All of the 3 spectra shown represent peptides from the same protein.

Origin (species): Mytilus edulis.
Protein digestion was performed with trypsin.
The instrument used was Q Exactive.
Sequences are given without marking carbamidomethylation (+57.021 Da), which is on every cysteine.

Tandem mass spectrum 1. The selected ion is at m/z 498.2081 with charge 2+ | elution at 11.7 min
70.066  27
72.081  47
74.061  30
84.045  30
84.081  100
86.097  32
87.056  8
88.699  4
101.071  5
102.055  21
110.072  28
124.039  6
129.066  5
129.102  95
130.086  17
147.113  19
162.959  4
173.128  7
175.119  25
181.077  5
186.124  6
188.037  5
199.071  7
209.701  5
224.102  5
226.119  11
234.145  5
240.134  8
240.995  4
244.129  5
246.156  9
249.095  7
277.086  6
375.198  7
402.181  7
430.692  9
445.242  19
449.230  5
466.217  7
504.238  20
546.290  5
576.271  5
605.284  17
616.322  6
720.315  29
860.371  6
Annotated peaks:
m/z 74.061: T immonium
m/z 84.045: E-H2O immonium
m/z 101.071: a2
m/z 102.055: E immonium
m/z 129.066: b2
m/z 175.119: y1
m/z 246.156: y2
m/z 375.198: y3
m/z 504.238: y4
m/z 605.284: y5
m/z 720.315: y6
m/z 860.371: y8-CH4SO
Peptide: AGM[Oxidation]DTEEAR, probability 99%

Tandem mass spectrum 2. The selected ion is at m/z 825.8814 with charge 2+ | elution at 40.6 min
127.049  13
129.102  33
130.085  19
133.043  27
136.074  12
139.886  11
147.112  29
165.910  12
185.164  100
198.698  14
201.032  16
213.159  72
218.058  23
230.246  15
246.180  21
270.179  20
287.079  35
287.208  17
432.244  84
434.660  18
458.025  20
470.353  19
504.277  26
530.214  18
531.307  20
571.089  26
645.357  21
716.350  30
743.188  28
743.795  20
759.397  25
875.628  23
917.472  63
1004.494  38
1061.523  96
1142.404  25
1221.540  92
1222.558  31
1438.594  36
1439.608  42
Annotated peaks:
m/z 129.102: y1-H2O
m/z 130.085: y1-NH3
m/z 133.043: C(cam) immonium
m/z 147.112: y1
m/z 185.164: a2
m/z 213.159: b2
m/z 218.058: int(GC)
m/z 246.180: y2
m/z 270.179: b3
m/z 432.244: y4
m/z 531.307: y5
m/z 645.357: y6
m/z 759.397: y7
m/z 917.472: y9
m/z 1004.494: y10
m/z 1061.523: y11
m/z 1221.540: y12
m/z 1438.594: y14
m/z 1439.608: y14 iso1
Peptide: LVGCCGSGTNNVGEVK, probability 99%

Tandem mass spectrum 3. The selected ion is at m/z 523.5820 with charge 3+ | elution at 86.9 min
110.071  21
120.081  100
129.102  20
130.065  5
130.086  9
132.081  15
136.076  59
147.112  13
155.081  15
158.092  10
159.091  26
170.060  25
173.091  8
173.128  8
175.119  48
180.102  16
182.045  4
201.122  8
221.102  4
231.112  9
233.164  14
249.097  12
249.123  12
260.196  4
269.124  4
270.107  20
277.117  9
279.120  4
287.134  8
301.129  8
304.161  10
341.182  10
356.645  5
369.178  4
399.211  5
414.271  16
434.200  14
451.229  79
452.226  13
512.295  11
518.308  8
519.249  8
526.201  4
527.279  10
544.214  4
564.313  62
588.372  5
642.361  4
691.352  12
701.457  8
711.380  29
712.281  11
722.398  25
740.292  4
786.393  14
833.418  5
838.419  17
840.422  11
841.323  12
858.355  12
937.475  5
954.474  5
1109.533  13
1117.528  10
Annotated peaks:
m/z 110.071: H immonium
m/z 120.081: F immonium
m/z 136.076: Y immonium
m/z 158.092: y1-NH3
m/z 159.091: W immonium
m/z 175.119: y1
m/z 249.123: int(EF-CO)
m/z 277.117: int(EF)
m/z 287.134: y2-NH3
m/z 301.129: int(HY)
m/z 304.161: y2
m/z 356.645: b5-NH3++
m/z 451.229: y3
m/z 544.214: int(HYNE)
m/z 564.313: y4
m/z 711.380: y5
m/z 712.281: b5-NH3
m/z 840.422: y6
m/z 841.323: b6-NH3
m/z 858.355: b6
m/z 954.474: y7
m/z 1117.528: y8
Peptide: WQHYNEFIFER, probability 99%

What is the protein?
KCTD8_12_16 (MEDL_44680, A0A8S3TDT5).

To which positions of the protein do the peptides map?
LVGCCGSGTNNVGEVK (223-238), AGMDTEEAR (239-247), WQHYNEFIFER (248-258).

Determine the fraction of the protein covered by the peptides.
Coverage by residue: 36 of 259 (14%).